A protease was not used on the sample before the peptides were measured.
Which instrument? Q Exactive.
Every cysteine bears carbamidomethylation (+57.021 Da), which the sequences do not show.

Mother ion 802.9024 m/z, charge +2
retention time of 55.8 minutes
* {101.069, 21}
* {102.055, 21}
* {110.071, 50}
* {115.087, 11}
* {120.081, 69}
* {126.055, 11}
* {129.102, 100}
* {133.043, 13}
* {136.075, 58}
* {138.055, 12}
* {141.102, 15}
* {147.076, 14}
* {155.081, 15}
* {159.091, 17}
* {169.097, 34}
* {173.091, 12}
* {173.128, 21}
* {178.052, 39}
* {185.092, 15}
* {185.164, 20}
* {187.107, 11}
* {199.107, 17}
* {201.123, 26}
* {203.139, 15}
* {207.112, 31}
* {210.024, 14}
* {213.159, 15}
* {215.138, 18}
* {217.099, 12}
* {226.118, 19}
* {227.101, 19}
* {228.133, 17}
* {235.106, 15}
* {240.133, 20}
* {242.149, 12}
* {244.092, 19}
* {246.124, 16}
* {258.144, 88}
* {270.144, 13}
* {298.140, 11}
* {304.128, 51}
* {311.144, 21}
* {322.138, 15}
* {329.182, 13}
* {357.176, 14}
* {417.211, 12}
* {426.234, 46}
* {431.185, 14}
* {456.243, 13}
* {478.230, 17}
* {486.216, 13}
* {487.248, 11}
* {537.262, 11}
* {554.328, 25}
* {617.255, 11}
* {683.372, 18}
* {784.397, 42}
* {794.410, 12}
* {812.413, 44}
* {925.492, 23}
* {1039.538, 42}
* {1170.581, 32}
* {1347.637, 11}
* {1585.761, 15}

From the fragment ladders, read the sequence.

Since the precursor at m/z 802.9024 has charge 2+, its neutral mass is 1603.790 Da.

Reading the y ions from the C-terminus, with water plus a proton (19.018) as the start:
y ion 258.144: +239.126 = an unresolved gap
y ion 329.182: +71.038 = A
y ion 426.234: +97.052 = P
y ion 554.328: +128.094 = K
y ion 683.372: +129.044 = E
y ion 812.413: +129.041 = E
y ion 925.492: +113.079 = L/I
y ion 1039.538: +114.046 = N
y ion 1170.581: +131.043 = M
Mass difference, last y ion to MH+: 434.22 = an unresolved gap

Take a proton (1.007) as the start and read the b series from the N-terminus:
b2 235.106: +234.099 = a gap (could be A + Y, or F + S, or H + P, in either order)
b3 322.138: +87.032 = S

b 322.138 plus y 1170.581 differs from the neutral mass plus two protons by 113.09 = L/I

Together the steps give {234.099}SLMNLEEKPA{239.126}, with each open stretch written as its mass. Mass does not tell L from I, so L stands for either.

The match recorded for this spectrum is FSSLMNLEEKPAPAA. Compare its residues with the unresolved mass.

234.099 Da is FS, whose residues add up to 234.100.
239.126 Da is PAA, whose residues add up to 239.127.
Calculated mass 1603.792 Da; observed 1603.790 Da.

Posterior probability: 99%
Matched peaks:
258.14,y3
120.08,imm. F
304.13,b3-H2O
426.23,y5
812.41,y8
1039.54,y10
1170.58,y11
207.11,a2
554.33,y6
925.49,y9
102.06,imm. E
240.13,y3-H2O
683.37,y7
322.14,b3
235.11,b2
357.18,internal NLE
329.18,y4
486.22,internal NLEE
417.21,b4-H2O
794.41,y8-H2O
217.10,b2-H2O